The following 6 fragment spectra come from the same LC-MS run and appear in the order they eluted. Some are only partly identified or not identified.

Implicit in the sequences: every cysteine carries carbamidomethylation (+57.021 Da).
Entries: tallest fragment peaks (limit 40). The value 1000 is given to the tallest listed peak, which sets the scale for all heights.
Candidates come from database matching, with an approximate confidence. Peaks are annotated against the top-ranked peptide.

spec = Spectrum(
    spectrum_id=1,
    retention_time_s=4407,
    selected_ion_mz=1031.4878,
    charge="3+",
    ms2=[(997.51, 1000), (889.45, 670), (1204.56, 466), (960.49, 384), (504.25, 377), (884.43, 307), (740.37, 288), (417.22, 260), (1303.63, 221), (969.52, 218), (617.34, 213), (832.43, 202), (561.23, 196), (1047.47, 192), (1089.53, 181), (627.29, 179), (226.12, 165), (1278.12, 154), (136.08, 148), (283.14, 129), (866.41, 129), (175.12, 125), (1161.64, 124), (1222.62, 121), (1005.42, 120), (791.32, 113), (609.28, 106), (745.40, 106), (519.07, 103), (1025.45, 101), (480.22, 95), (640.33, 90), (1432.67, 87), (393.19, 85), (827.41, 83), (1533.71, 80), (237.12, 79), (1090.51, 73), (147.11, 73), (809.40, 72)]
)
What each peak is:
imm Y: 136.08
y1: 175.12
int PQ: 226.12
int PQG: 283.14
y4: 417.22
y5: 504.25
int PQGYD: 561.23
y6: 617.34
y7: 745.40
y8: 832.43
y9: 889.45
y10: 960.49
y20 2+: 1047.47
y11: 1089.53
y12: 1204.56
y13: 1303.63
y14: 1432.67
y15: 1533.71
Proposed sequence: [+42.0106]-SGAHSFISGLPQGYDTEVDEAGSQLSGGQR (0.90)
PTMs: acetylation on the N-terminus
Intensity explained: 53%
Precursor neutral mass: 3091.442 Da

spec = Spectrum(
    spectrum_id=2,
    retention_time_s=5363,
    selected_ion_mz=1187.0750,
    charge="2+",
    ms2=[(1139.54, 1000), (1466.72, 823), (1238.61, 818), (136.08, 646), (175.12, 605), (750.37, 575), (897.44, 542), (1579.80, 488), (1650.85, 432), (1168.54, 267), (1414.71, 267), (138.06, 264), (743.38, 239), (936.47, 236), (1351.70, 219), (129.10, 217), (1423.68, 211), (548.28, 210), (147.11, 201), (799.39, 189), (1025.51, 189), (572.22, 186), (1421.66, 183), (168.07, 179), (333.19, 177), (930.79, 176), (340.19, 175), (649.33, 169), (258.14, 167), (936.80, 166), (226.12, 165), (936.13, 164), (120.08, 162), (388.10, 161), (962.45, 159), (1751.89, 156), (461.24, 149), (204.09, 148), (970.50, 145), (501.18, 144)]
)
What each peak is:
imm F: 120.08
imm Y: 136.08
y1: 175.12
y3: 333.19
y4: 461.24
y5: 548.28
y6: 649.33
y7: 750.37
y8: 897.44
y9: 1025.51
y10: 1139.54
y11: 1238.61
y12: 1351.70
y13: 1466.72
y14: 1579.80
y15: 1650.85
y16: 1751.89
Proposed sequence: NTYNQTALDIVNQFTTSQASR at M+1 (0.45); else NTYN[+0.9840]QTALDIVNQFTTSQASR (0.15); else N[+0.9840]TYNQTALDIVNQFTTSQASR (0.15); else NTYNQ[+0.9840]TALDIVNQFTTSQASR (0.15)
Precursor neutral mass: 2372.135 Da (M+1 peak)

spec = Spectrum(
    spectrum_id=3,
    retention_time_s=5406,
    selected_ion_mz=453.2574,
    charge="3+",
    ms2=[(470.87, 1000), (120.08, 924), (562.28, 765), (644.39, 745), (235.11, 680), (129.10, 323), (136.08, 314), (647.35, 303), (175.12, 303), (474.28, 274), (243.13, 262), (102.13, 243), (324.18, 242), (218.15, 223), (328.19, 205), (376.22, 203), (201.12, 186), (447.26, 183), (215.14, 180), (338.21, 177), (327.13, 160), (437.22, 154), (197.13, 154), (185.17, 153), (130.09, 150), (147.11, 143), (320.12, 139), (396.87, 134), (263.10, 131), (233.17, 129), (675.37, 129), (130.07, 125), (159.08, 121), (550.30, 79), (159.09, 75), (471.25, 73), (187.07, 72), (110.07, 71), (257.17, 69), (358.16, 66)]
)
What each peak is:
y1-H2O: 129.10
y1-NH3: 130.09
y1: 147.11
y2-NH3: 201.12
a2: 215.14
y2: 218.15
b2: 243.13
int LVD: 328.19
b3-H2O: 338.21
y4: 376.22
y5: 447.26
y6: 562.28
y7: 675.37
Proposed sequence: ELLVDLIDASAAK (0.99)
PTMs: none
Intensity explained: 31%
Precursor neutral mass: 1356.750 Da

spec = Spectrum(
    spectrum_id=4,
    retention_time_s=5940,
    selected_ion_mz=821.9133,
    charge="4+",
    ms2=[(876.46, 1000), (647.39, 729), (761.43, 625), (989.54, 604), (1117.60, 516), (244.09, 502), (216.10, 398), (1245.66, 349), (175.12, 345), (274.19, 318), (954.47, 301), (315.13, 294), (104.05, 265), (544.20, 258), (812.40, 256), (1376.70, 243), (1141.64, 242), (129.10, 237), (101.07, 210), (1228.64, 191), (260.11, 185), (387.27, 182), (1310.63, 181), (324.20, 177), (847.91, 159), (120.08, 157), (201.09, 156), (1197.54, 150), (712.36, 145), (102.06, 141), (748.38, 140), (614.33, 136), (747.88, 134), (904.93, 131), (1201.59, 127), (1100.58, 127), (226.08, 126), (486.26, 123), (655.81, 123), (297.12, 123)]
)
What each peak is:
imm Q: 101.07
imm E: 102.06
imm M: 104.05
y1: 175.12
int EA: 201.09
a2: 216.10
b2-H2O: 226.08
b2: 244.09
int MQ: 260.11
y2: 274.19
b3-H2O: 297.12
b3: 315.13
y5 2+: 324.20
y3: 387.27
int LKDE: 486.26
b5: 544.20
y10-H2O 2+: 614.33
y5: 647.39
b12 2+: 655.81
b13 2+: 712.36
b14 2+: 747.88
b14 2+ M+1: 748.38
y6: 761.43
b15 2+: 812.40
b16 2+: 847.91
y7: 876.46
b17 2+: 904.93
b18 2+: 954.47
y8: 989.54
y9-NH3: 1100.58
y9: 1117.60
b11: 1197.54
y10-NH3: 1228.64
y10: 1245.66
b12: 1310.63
y11: 1376.70
Proposed sequence: NEANDPALKDELLAEANVMQQLDNPYIVR at M+1 (0.90)
PTMs: none
Intensity explained: 93%
Precursor neutral mass: 3283.624 Da (M+1 peak)

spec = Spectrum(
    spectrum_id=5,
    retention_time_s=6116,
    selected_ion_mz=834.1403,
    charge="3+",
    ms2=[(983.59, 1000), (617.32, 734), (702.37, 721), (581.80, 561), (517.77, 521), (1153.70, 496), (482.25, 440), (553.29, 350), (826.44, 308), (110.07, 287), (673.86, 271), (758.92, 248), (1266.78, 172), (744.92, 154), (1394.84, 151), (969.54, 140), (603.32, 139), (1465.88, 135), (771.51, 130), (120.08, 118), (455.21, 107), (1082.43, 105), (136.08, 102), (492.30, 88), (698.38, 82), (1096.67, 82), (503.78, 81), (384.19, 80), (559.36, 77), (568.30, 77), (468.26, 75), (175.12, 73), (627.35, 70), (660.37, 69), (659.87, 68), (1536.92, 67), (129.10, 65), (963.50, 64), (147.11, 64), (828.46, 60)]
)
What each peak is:
imm H: 110.07
y1: 175.12
b8 2+: 482.25
y9 2+: 492.30
b9 2+: 517.77
b10 2+: 553.29
y5: 559.36
b11 2+: 581.80
b12 2+: 617.32
b5: 627.35
b13 2+: 673.86
b6: 698.38
b14 2+: 702.37
b15 2+: 758.92
y7: 771.51
b7: 826.44
b8: 963.50
y9: 983.59
y10: 1096.67
y11: 1153.70
y12: 1266.78
y14: 1394.84
y15: 1465.88
y16: 1536.92
Proposed sequence: RDELLAQHAAGALGLPDLVAVLTR at M+1 (0.90)
PTMs: none
Intensity explained: 83%
Precursor neutral mass: 2499.399 Da (M+1 peak)

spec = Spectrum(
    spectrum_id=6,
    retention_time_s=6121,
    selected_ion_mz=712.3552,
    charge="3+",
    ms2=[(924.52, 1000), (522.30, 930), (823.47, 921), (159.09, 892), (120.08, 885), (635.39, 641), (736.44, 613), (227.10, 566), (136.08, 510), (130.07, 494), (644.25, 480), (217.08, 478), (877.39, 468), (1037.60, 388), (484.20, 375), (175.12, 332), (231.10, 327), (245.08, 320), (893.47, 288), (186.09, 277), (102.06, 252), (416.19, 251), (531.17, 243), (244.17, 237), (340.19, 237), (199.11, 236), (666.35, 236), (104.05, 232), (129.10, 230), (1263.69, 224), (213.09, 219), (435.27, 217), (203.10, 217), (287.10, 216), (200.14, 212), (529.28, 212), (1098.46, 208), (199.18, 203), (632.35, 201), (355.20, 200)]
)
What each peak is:
imm E: 102.06
imm F: 120.08
y1: 175.12
int PE-CO: 199.11
int DP: 213.09
a2: 217.08
int PE: 227.10
b2: 245.08
int DGN: 287.10
int PEL: 340.19
y3: 435.27
y4: 522.30
b5: 531.17
y11 2+: 632.35
y5: 635.39
b6: 644.25
y6: 736.44
y7: 823.47
y8: 924.52
y9: 1037.60
b10: 1098.46
y11: 1263.69
Proposed sequence: DEDGNILDPELTSTISLFR (0.99)
PTMs: none
Intensity explained: 63%
Precursor neutral mass: 2134.044 Da

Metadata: Species of origin: Homo sapiens. Conditions of this sample: material: kidney tissue; method: LC-MS/MS, Q Exactive HF. The proteins had been digested by trypsin. How were the ions fragmented? By HCD.